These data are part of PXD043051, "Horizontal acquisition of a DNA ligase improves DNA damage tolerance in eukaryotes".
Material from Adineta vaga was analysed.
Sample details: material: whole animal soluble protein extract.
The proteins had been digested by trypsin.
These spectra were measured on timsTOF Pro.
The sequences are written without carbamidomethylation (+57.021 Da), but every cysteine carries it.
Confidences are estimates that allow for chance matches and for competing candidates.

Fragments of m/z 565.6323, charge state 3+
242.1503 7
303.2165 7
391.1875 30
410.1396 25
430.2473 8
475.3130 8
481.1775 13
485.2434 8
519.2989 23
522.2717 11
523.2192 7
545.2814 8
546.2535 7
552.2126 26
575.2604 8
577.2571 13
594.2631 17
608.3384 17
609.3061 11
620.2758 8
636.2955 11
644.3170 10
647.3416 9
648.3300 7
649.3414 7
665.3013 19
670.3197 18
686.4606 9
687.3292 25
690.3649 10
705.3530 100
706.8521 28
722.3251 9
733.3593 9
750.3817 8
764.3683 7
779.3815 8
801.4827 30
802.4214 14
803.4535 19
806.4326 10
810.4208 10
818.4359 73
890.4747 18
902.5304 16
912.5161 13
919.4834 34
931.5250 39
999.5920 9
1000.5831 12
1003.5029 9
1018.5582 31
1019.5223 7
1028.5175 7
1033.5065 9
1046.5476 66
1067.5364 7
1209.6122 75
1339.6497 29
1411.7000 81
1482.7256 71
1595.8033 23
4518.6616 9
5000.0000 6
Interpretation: VIAAMYDLIGETDRK 0.99
Modifications: none
Chemical formula: C74H123N19O24S
Theoretical neutral mass: 1693.8709 Da
Measured neutral mass: 1693.875 Da
Order taken from the database: A4-M5, T12-D13, R14-K15
Ion assignments: 705.3530 (y(6)), 1411.7000 (y(12)), 1209.6122 (y(10)), 818.4359 (y(7)), 1482.7256 (y(13)), 1046.5476 (y(9)), 931.5250 (y(8)), 687.3292 (y(6)-H2O), 410.1396 (internal MYD), 519.2989 (y(4)), 1595.8033 (y(14)), 481.1775 (internal AMYD), 733.3593 (y(13)-NH3++), 764.3683 (b(7)), 1028.5175 (y(9)-H2O), 303.2165 (y(2)), 648.3300 (y(5)), 523.2192 (internal MYDL), 649.3414 (b(6))